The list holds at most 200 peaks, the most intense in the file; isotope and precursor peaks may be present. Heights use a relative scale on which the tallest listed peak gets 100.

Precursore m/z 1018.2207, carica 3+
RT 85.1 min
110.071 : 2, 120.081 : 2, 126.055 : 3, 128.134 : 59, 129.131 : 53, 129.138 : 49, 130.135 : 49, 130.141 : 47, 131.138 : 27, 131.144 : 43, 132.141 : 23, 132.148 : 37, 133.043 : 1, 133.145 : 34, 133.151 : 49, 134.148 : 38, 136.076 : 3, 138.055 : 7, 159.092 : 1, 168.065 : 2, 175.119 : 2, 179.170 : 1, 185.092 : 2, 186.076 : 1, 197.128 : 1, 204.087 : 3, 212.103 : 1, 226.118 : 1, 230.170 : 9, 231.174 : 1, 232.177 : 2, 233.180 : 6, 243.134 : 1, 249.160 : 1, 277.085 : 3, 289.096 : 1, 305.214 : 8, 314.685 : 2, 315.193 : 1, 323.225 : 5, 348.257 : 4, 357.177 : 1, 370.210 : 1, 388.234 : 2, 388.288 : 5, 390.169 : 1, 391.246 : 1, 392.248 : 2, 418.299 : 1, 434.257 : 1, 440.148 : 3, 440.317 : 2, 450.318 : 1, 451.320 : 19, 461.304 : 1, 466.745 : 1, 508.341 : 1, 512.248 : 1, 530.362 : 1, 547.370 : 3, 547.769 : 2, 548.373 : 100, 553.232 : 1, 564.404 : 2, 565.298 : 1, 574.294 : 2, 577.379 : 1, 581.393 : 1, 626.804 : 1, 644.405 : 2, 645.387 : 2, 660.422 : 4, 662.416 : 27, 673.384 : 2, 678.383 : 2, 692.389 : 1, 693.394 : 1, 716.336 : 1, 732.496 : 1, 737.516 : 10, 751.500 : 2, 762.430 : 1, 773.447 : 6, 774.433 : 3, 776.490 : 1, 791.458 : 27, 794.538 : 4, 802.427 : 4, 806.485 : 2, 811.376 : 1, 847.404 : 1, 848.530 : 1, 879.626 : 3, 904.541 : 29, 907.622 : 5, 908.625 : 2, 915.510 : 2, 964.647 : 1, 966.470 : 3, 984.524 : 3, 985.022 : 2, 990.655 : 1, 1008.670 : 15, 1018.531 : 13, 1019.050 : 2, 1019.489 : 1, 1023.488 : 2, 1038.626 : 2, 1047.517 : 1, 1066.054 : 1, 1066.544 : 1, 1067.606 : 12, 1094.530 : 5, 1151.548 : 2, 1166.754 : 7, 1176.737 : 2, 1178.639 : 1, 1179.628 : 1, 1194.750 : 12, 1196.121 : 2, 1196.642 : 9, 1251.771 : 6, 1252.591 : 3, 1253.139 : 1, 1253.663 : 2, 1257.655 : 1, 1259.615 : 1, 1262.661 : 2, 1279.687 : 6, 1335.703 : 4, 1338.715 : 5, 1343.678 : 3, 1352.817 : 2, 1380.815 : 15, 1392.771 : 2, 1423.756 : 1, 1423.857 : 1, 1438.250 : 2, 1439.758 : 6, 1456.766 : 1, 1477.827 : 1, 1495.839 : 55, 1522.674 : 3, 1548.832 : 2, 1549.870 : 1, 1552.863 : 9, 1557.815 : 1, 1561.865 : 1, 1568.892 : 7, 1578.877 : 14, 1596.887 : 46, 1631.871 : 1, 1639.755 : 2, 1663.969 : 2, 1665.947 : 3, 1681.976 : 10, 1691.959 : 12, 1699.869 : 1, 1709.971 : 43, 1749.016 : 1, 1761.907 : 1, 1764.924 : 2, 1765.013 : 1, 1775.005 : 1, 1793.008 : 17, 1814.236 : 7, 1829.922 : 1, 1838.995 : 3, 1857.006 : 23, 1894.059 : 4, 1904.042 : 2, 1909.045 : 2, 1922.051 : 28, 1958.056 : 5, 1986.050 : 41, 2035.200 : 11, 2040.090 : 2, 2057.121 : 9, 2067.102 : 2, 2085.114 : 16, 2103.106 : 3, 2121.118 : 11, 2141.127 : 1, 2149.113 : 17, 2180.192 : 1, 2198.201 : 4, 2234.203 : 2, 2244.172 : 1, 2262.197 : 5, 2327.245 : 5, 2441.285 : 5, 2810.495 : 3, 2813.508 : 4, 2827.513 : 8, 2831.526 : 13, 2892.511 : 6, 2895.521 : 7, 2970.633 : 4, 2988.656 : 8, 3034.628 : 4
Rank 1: [TMTpro]-K[TMTpro]GITWGEDTLM[Oxidation]EYLENPK[TMTpro] (99%)
Precursor mass error: -0.2 ppm; Intensity explained: 80%; Cleavages seen: 17 of 17; Neutral mass: 3051.640 Da; Peptide ends: one end was not made by the enzyme; Order not shown by the fragments: none
Assignments:
mz,ion
128.134,reporter ion
129.131,reporter ion
129.138,reporter ion
130.135,reporter ion
130.141,reporter ion
131.138,reporter ion
131.144,reporter ion
132.141,reporter ion
132.148,reporter ion
133.145,reporter ion
133.151,reporter ion
134.148,reporter ion
136.076,imm. Y
159.092,imm. W
212.103,int(NP)
243.134,int(LE)
277.085,int(M[Oxidation]E)
305.214,intact tag
357.177,int(LEN)
390.169,int(LM[Oxidation]E)
440.148,int(M[Oxidation]EY)
451.320,y1
530.362,y2-H2O
548.373,y2
553.232,int(LM[Oxidation]EY)
644.405,y3-H2O
645.387,y3-NH3
662.416,y3
737.516,b1
773.447,y4-H2O
774.433,y4-NH3
791.458,y4
794.538,b2
879.626,a3
904.541,y5
907.622,b3
908.625,b3 M+1
984.524,b12-H2O^2
985.022,b12-H2O^2 M+1
990.655,b4-H2O
1008.670,b4
1066.054,b13-H2O^2
1067.606,y6
1166.754,a5
1176.737,b5-H2O
1178.639,y7-H2O
1179.628,y7-NH3
1194.750,b5
1196.121,b15^2
1196.642,y7
1251.771,b6
1253.139,b16^2
1279.687,y8-CH4SO
1343.678,y8
1352.817,a7
1380.815,b7
1392.771,y9-CH4SO
1456.766,y9
1477.827,b8-H2O
1495.839,b8
1557.815,y10
1568.892,a9
1578.877,b9-H2O
1596.887,b9
1681.976,a10
1691.959,b10-H2O
1709.971,b10
1793.008,b11-CH4SO
1838.995,b11-H2O
1857.006,b11
1922.051,b12-CH4SO
1958.056,a12
1986.050,b12
2085.114,b13-CH4SO
2121.118,a13
2149.113,b13
2198.201,b14-CH4SO
2234.203,a14
2244.172,b14-H2O
2262.197,b14
2327.245,b15-CH4SO
2441.285,b16-CH4SO

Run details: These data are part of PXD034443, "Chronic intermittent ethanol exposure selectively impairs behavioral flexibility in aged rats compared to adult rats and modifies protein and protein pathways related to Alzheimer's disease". The analysed material came from Rattus norvegicus. Recorded for this sample: material: hippocampus; time: aged (70 weeks old at start); tmt mix: ethanol gavage and water gavage rats; fraction: 17. Enzyme: trypsin. Acquisition was done on Q Exactive HF.